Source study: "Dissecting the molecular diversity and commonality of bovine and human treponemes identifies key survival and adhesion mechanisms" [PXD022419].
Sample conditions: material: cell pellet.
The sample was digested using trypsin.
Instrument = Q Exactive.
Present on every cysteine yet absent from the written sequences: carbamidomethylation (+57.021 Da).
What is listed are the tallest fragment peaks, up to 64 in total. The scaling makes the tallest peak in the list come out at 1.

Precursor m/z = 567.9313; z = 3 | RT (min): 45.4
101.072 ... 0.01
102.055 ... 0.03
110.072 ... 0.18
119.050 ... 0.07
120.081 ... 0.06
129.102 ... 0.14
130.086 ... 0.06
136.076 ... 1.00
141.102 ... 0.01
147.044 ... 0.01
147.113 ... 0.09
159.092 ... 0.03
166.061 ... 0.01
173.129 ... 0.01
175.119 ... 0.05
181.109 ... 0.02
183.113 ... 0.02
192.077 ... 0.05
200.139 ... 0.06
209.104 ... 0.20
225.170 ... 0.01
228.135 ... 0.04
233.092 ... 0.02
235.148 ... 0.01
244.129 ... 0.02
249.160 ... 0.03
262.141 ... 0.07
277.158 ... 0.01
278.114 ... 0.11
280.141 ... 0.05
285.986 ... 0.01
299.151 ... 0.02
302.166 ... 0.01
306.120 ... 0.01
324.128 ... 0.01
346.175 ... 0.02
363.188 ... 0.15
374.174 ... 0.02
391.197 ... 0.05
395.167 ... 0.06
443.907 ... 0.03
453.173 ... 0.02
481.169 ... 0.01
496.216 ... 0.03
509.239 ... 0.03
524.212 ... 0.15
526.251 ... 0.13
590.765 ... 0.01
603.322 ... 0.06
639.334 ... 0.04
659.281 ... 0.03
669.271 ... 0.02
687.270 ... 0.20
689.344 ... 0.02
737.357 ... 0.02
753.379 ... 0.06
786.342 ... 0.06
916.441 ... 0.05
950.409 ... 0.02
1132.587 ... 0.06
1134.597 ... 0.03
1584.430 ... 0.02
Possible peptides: {"AHADEYVYNLYTDK": "99%"}
PTMs: none
Calculated monoisotopic mass: 1700.7682 Da
Explained intensity: 80%
Cleavages seen: 12 of 13
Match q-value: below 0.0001
Measured neutral mass: 1700.772 Da
Order taken from the database: A1-H2
Matched peaks: y1 (147.113), y2 (262.141), y3 (363.188), y4 (526.251), y5 (639.334), y6 (753.379), y7 (916.441), b2 (209.104), b3 (280.141), b4 (395.167), b5 (524.212), b6 (687.270), b7 (786.342), y1-H2O (129.102), y1-NH3 (130.086), y2-H2O (244.129), a2 (181.109), a5 (496.216), a6 (659.281), internal-NL-CO (200.139), internal-NL (228.135), internal-LY-CO (249.160), internal-LY (277.158), internal-YN (278.114), internal-HAD (324.128), internal-YNL (391.197), internal-HADE (453.173), imm E (102.055), imm H (110.072), imm Y (136.076)